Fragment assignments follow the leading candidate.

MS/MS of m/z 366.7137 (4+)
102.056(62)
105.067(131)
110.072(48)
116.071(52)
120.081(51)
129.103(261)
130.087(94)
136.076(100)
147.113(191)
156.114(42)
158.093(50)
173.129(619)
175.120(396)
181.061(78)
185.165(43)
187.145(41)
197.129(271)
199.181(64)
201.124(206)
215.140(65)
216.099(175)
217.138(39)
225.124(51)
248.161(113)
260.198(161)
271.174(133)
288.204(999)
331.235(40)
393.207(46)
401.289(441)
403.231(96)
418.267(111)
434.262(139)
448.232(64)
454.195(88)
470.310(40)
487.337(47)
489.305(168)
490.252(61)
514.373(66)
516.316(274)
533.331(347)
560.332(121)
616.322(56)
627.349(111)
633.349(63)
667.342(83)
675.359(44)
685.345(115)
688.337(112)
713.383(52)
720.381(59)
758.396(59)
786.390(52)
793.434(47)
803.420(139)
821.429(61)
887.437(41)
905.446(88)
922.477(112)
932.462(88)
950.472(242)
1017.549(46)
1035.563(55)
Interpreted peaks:
175.120: y1+
288.204: y2+
401.289: y3+
514.373: y4+
448.232: b3+
633.349: b4+
720.381: b5+
821.429: b6+
950.472: b7+
158.093: y1-NH3+
271.174: y2-NH3+
616.322: b4-NH3+
803.420: b6-H2O+
932.462: b7-H2O+
793.434: a6+
922.477: a7+
102.056: imm E
136.076: imm Y
Top candidate: RYQK[Carbamidomethyl]STELLIR (very likely)
Mods: carbamidomethylation on K4
Formula: C64H110N20O19
Error: +0.1 ppm
Share of listed intensity explained: 38%
Bonds covered: 8 of 10
Precursor neutral mass: 1462.826 Da
Residues whose order the peaks leave open: R1-Q3

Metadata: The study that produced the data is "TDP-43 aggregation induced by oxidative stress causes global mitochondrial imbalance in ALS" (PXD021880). Sample: Mus musculus. Digestion was done with trypsin. Which instrument? Q Exactive HF. Charge deconvolution was applied to those fragments whose charge was readable.